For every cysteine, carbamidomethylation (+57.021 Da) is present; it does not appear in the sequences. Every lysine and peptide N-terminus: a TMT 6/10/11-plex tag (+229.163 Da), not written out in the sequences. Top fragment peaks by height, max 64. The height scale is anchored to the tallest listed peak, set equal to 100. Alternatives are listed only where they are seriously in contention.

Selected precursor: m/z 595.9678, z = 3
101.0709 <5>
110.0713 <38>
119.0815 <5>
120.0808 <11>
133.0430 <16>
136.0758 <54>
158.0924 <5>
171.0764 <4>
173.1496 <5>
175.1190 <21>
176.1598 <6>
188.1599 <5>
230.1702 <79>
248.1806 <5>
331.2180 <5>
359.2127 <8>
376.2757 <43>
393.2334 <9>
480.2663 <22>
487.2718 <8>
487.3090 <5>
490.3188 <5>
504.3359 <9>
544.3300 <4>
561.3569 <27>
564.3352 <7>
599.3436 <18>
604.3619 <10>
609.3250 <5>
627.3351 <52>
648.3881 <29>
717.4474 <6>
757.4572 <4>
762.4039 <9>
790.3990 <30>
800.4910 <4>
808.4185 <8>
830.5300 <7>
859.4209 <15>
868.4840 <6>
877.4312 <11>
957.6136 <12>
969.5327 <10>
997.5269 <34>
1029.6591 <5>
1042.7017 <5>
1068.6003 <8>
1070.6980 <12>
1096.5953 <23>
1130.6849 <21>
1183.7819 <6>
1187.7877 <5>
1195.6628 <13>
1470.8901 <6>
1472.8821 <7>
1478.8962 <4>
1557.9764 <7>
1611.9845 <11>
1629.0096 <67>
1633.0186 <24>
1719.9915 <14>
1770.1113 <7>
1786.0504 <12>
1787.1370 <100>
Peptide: YSFYSTCSGQK - near certain, 99%
PTMs: only the fixed ones
Precursor error: +0.4 ppm
Matched intensity: 44%
Bond coverage: 10 of 10
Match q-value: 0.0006
Protein: Plakophilin-1 (PKP1, Q13835)
Residues: 184-194
Neutral mass: 1784.882 Da
Order not shown by the fragments: none
Fragment assignments: 230.1702 tag ion, 136.0758 immonium Y, 627.3351 b3+, 376.2757 y1+, 790.3990 b4+, 648.3881 y4+, 561.3569 y3+, 480.2663 b2+, 599.3436 a3+, 133.0430 immonium C(cam), 859.4209 b5-H2O+, 120.0808 immonium F, 877.4312 b5+, 504.3359 y2+, 762.4039 a4+, 393.2334 b1+, 808.4185 y5+, 609.3250 b3-H2O+, 487.3090 y2-NH3+, 101.0709 immonium Q, 544.3300 y3-NH3+

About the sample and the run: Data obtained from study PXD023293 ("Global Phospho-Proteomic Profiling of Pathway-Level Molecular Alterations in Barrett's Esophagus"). The sample material stems from Homo sapiens. Sample conditions: material: esophageal biopsy; multiplexed: Barrett's esophagus, paired adjacent normal and non-Barrett's control biopsies. Digestion enzyme: trypsin. Instrument: Q Exactive HF-X. The peak lists were processed by MaxQuant, which moves fragments of known charge to their 1+ m/z.